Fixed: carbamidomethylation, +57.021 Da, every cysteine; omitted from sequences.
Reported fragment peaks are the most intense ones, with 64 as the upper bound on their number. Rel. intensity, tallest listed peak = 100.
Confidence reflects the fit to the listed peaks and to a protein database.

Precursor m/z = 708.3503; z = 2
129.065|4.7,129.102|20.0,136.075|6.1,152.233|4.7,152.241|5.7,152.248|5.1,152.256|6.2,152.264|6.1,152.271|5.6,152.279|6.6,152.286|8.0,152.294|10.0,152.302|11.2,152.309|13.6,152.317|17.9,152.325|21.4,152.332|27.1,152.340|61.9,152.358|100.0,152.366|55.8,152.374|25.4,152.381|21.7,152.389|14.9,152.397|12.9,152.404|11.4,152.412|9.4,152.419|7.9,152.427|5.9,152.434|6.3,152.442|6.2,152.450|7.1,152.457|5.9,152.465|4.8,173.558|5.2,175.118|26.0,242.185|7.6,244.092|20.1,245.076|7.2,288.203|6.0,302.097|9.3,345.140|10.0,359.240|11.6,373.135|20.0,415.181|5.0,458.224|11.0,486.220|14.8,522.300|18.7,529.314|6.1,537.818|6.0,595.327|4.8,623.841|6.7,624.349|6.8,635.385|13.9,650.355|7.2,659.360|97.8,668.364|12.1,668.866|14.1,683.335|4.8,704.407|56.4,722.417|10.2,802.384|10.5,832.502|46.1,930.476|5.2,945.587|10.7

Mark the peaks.
y1 = 175.118, y2 = 288.203, y3 = 359.240, y4 = 522.300, y5 = 635.385, y6 = 802.384, y7 = 930.476, b2 = 129.065, b3 = 244.092, b4 = 373.135, b5 = 486.220, y6-H3PO4 = 704.407, y7-H3PO4 = 832.502, y8-H3PO4 = 945.587, y9-H3PO4++ = 537.818, y10-H3PO4++ = 595.327, y11-H3PO4++ = 623.841, b7-H3PO4 = 683.335, a4 = 345.140, a5 = 458.224, p-H3PO4++ = 659.360, int GDE = 302.097, int GDEL = 415.181, imm. Y = 136.075, y11-H3PO4++ isotope = 624.349

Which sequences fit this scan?
AGDELKS(ph)LYAIR (0.99)

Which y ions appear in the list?
y1, y2, y3, y4, y5, y6 and y7.

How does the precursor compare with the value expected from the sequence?
The deviation from the calculated m/z of 708.3501 is +0.2 ppm.

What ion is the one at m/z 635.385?
At m/z 635.385: y5, corresponding to the last 5 residues (LYAIR), charge 1+.